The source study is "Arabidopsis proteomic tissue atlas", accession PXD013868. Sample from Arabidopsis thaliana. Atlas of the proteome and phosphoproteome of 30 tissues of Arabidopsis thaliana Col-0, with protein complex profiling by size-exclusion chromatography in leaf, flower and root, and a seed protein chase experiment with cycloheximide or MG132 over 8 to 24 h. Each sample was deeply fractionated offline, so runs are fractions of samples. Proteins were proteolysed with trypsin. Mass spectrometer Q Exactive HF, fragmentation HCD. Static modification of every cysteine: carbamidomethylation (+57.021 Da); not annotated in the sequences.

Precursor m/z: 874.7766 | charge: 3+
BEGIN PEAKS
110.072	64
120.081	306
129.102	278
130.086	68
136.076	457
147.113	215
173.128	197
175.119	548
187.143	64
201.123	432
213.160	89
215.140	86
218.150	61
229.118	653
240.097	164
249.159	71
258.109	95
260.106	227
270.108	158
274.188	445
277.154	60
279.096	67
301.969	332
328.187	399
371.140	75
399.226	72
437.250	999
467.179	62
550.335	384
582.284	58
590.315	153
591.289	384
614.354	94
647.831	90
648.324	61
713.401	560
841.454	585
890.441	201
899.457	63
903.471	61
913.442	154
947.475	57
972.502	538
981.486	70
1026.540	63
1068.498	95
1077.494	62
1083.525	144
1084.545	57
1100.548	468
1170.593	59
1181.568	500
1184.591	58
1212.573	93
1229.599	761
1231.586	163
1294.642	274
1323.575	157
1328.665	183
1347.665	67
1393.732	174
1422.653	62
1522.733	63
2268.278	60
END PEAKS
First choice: LSGDKLTSTYDLVEQMQYLYVR - high
Modified residues: none
Chemical formula: C117H184N28O38S
Theoretical neutral mass: 2621.3047 Da
Mass error: +1.2 ppm
Cleavages seen: 14 of 21
From protein: FT-interacting protein 3 (FTIP3, Q9M2R0)
Location: 23-44
Taxon: Arabidopsis thaliana
Measured neutral mass: 2621.308 Da
Order taken from the database: L1-S2, G3-L6, T7-T9, Y10-D11
Fragment matches: {"437.25": "y3", "1229.60": "y9", "229.12": "DL internal", "841.45": "y6", "713.40": "y5", "175.12": "y1", "972.50": "y7", "1181.57": "b11", "1100.55": "y8", "136.08": "imm(Y)", "274.19": "y2", "201.12": "b2", "328.19": "DLV internal", "550.34": "y4", "591.29": "b11^2", "1294.64": "b12", "260.11": "QM internal", "173.13": "a2", "1328.67": "y10", "1393.73": "b13", "240.10": "EQ-H2O internal", "1083.53": "y8-NH3", "258.11": "EQ internal", "614.35": "b6", "1212.57": "y9-NH3", "647.83": "b12^2", "213.16": "LV internal", "215.14": "LT internal", "249.16": "YL-CO internal", "279.10": "YD internal", "187.14": "LT-CO internal", "467.18": "STYD internal", "903.47": "b9", "277.15": "YL internal", "582.28": "b11-H2O^2", "1084.55": "b19-H2O^2"}